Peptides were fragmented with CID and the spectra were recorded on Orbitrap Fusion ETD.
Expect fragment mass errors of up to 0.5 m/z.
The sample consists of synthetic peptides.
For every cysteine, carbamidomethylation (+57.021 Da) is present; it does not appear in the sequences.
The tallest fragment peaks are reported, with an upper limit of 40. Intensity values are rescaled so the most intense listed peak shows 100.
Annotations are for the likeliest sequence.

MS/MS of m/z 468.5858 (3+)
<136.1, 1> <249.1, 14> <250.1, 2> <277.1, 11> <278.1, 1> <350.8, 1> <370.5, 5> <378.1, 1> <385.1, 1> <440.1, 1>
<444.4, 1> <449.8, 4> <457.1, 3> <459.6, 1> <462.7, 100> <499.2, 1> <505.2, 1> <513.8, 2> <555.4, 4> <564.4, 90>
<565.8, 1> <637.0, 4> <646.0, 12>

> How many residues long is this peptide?
Its length is 11 residues.

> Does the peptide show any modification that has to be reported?
None.

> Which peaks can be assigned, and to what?
449.8: y7++, 564.4: y9++ +TQ, 646.0: y10++ +Y, 277.1: b2 +LY, 555.4: y9-H2O++, 370.5: y9-H2O+++, 637.0: y10-H2O++, 249.1: a2, 462.7: precursor-H2O+++

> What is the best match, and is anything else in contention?
LYTQYHVNPLR
Confidence in the match: 0.99

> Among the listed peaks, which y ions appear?
y7, y9 and y10.